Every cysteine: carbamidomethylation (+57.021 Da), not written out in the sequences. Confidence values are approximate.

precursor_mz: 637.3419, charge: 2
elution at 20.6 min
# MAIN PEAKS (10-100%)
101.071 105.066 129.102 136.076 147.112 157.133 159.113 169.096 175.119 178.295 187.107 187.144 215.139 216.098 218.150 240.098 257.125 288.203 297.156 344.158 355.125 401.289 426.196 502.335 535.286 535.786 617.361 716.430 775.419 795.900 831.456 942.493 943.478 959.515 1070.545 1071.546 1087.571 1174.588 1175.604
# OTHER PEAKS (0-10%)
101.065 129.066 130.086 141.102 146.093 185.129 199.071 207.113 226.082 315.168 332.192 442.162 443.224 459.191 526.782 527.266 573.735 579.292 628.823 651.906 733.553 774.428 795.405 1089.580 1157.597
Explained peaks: 175.119 y1 +R, 288.203 y2 +L, 401.289 y3 +L, 502.335 y4 +T, 617.361 y5 +D, 716.430 y6 +V, 831.456 y7 +D, 959.515 y8 +Q, 1087.571 y9 +Q, 187.107 b2 +VS, 315.168 b3 +Q, 443.224 b4 +Q, 942.493 y8-NH3, 1070.545 y9-NH3, 535.286 y9-H2O²⁺, 579.292 y10-NH3²⁺, 169.096 b2-H2O, 297.156 b3-H2O, 426.196 b4-NH3, 159.113 a2, 628.823 precursor-NH3²⁺, 187.144 int TL-CO, 215.139 int TL, 216.098 int SQ, 257.125 int QQ, 344.158 int SQQ, 101.071 imm Q, 535.786 y9-H2O²⁺ isotope, 1071.546 y9-NH3 isotope
Assignment: VSQQDVDTLLR, probability 99%
Modified residues: none | Elemental formula: C53H92N16O20 | Monoisotopic mass: 1272.6674 Da | Intensity explained: 72% | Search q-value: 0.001 | Precursor neutral mass: 1272.669 Da | Order taken from the database: V1-S2

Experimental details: The sample originates from Xenopus laevis. Experimental condition: material: egg extract replicating chromatin; fraction: band 04. For digestion, trypsin was used. Instrument | Orbitrap Fusion Lumos.